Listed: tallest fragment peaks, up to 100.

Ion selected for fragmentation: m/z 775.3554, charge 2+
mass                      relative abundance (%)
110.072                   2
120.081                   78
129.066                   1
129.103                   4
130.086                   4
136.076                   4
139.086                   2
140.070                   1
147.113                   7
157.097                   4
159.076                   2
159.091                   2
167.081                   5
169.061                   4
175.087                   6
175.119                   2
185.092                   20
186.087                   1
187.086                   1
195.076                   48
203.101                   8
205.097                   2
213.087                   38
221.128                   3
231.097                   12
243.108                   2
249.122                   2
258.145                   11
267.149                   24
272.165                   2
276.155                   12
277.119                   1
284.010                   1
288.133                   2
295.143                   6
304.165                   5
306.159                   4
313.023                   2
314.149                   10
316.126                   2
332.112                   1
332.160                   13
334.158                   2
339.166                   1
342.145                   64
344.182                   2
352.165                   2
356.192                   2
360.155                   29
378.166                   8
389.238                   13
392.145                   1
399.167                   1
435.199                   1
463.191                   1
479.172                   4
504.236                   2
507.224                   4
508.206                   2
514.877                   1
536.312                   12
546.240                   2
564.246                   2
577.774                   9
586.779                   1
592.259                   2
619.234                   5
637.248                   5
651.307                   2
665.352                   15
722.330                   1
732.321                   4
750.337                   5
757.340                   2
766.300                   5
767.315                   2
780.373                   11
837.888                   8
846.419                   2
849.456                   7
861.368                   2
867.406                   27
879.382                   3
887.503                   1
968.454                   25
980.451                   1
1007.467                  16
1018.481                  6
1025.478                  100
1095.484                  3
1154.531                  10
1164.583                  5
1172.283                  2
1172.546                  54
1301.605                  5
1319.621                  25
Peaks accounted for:
- 147.11: y1 +K
- 276.16: y2 +E
- 389.24: y3 +I
- 536.31: y4 +F
- 665.35: y5 +E
- 780.37: y6 +D
- 867.41: y7 +S
- 968.45: y8 +T
- 1025.48: y9 +G
- 1172.55: y10 +F
- 586.78: y10 2+
- 1319.62: y11 +F
- 231.10: b2 +[Acetyl]-ST
- 378.17: b3 +F
- 129.10: y1-H2O
- 130.09: y1-NH3
- 258.15: y2-H2O
- 1007.47: y9-H2O
- 504.24: y9-H2O 2+
- 1154.53: y10-H2O
- 577.77: y10-H2O 2+
- 1301.61: y11-H2O
- 651.31: y11-H2O 2+
- 213.09: b2-H2O
- 360.16: b3-H2O
- 507.22: b4-H2O
- 564.25: b5-H2O
- 203.10: a2
- 159.08: GT internal
- 205.10: FG internal
- 221.13: TF-CO internal
- 249.12: TF internal
- 267.15: FF-CO internal
- 277.12: EF internal
- 295.14: FF internal
- 352.17: FFG internal
- 392.15: DEF internal
- 120.08: imm F
Leading candidate: [Acetyl]-STFFGTSDEFIEK, probability 0.99
Formula: C71H100N14O25
Explained intensity: 66%
Bond coverage: 11 of 12
Protein's organism: Homo sapiens
Order not shown by the fragments: S1-T2

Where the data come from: The sample is from Homo sapiens. The protein sample was treated with trypsin for digestion. Fragmentation used: HCD.